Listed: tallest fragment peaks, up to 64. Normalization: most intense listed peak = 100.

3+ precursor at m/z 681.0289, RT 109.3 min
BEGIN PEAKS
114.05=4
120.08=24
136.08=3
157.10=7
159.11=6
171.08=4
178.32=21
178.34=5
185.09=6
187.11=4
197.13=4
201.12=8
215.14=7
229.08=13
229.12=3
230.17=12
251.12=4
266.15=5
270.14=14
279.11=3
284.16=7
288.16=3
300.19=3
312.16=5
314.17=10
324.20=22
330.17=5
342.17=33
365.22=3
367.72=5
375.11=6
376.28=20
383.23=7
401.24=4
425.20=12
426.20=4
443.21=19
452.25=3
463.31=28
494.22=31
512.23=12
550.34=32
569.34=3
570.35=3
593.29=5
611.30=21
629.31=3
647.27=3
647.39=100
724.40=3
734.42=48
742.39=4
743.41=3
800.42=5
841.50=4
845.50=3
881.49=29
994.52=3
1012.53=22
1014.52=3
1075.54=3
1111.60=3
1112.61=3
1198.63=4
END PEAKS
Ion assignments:
376.28 y1
463.31 y2
550.34 y3
647.39 y4
324.20 y4++
734.42 y5
367.72 y5++
881.49 y6
1012.53 y7
1111.60 y8
1198.63 y9
114.05 b1
229.08 b2
342.17 b3
443.21 b4
742.39 b7
994.52 y7-H2O
425.20 b4-H2O
512.23 b5-H2O
611.30 b6-H2O
314.17 a3
157.10 internal-SP-CO
159.11 internal-SV-CO
185.09 internal-SP
187.11 internal-SV
197.13 internal-LT-H2O
201.12 internal-DL-CO
215.14 internal-LT
229.12 internal-DL
270.14 internal-TSV-H2O
288.16 internal-TSV
300.19 internal-SVL
312.16 internal-DLT-H2O
330.17 internal-DLT
401.24 internal-LTSV
120.08 immonium F
230.17 whole tag
1112.61 y8 iso1
Top hit: (+42.01)-ADLTSVLTSVMFSPSSK(+229.16)
Reliability: 0.99
Modified residues: acetylation on the N-terminus and a TMT 6/10/11-plex tag on K17
Theoretical neutral mass: 2040.0652 Da
Cleavages seen: 14 of 16
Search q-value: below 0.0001
Protein: Isoform 2 of RNA-binding protein Musashi homolog 2 (MSI2, Q96DH6-2)
Taxon: Homo sapiens
Measured neutral mass: 2040.065 Da
Order taken from the database: S5-L7

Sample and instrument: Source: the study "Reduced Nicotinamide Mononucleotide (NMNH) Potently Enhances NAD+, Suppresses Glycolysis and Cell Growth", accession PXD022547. This sample is of Homo sapiens origin. Conditions of this sample: material: cultured cells. The proteins were cleaved with trypsin. These are HCD spectra acquired on Orbitrap Fusion Lumos.